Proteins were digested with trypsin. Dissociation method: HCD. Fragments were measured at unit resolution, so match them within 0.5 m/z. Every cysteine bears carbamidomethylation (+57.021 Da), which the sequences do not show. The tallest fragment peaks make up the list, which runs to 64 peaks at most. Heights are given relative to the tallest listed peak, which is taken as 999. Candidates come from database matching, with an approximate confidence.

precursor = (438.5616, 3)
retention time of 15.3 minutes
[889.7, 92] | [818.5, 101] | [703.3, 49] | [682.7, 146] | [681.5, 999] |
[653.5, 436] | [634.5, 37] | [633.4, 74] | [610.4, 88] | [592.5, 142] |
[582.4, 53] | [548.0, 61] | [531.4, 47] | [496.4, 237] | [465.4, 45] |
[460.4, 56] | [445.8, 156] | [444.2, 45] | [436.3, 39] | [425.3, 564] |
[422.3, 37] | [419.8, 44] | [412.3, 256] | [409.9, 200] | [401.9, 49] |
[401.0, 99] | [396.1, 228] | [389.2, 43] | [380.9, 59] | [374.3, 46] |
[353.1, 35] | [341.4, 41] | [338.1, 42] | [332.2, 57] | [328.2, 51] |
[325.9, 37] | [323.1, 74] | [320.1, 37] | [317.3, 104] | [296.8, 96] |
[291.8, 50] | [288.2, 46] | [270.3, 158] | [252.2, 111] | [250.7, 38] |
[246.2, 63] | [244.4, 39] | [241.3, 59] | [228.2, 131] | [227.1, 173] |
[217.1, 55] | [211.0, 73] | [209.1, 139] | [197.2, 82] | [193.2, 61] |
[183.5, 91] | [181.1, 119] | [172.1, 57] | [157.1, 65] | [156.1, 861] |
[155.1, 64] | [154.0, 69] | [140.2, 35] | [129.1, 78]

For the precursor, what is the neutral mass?
1312.663 Da. Working: subtract the proton mass 1.00728 from the m/z, then multiply by 3.

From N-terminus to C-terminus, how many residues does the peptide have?
13 residues in total.

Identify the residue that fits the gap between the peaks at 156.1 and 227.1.
Gap: 71.0 | Match: alanine (A) | Residue mass: 71.0

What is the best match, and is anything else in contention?
- RAPSPTAHAPTAH	99%

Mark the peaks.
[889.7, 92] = none | [818.5, 101] = b8 | [703.3, 49] = none | [682.7, 146] = none | [681.5, 999] = b7 |
[653.5, 436] = none | [634.5, 37] = y6 isotope | [633.4, 74] = y6 | [610.4, 88] = b6 | [592.5, 142] = none |
[582.4, 53] = none | [548.0, 61] = none | [531.4, 47] = none | [496.4, 237] = y5 | [465.4, 45] = none |
[460.4, 56] = none | [445.8, 156] = none | [444.2, 45] = none | [436.3, 39] = none | [425.3, 564] = y4 |
[422.3, 37] = none | [419.8, 44] = none | [412.3, 256] = b4 | [409.9, 200] = b8^2+ | [401.9, 49] = none |
[401.0, 99] = b8-18^2+ | [396.1, 228] = none | [389.2, 43] = none | [380.9, 59] = none | [374.3, 46] = none |
[353.1, 35] = none | [341.4, 41] = b7^2+ | [338.1, 42] = none | [332.2, 57] = none | [328.2, 51] = y3 |
[325.9, 37] = none | [323.1, 74] = none | [320.1, 37] = none | [317.3, 104] = y6^2+ | [296.8, 96] = b6-18^2+ |
[291.8, 50] = none | [288.2, 46] = none | [270.3, 158] = none | [252.2, 111] = none | [250.7, 38] = none |
[246.2, 63] = none | [244.4, 39] = none | [241.3, 59] = none | [228.2, 131] = none | [227.1, 173] = y2 |
[217.1, 55] = none | [211.0, 73] = none | [209.1, 139] = y2-18 | [197.2, 82] = none | [193.2, 61] = none |
[183.5, 91] = none | [181.1, 119] = none | [172.1, 57] = none | [157.1, 65] = none | [156.1, 861] = y1 |
[155.1, 64] = none | [154.0, 69] = none | [140.2, 35] = none | [129.1, 78] = a1

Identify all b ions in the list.
b4, b6, b7 and b8.

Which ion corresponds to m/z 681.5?
m/z 681.5 corresponds to b7, i.e. the first 7 residues (RAPSPTA), charge 1+.

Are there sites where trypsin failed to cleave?
1, namely after R1.

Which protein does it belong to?
UDP-N-acetylglucosamine--N-acetylmuramyl-(pentapeptide) pyrophosphoryl-undecaprenol N-acetylglucosamine transferase (murG, Q9RWP0), residues 385 to 397.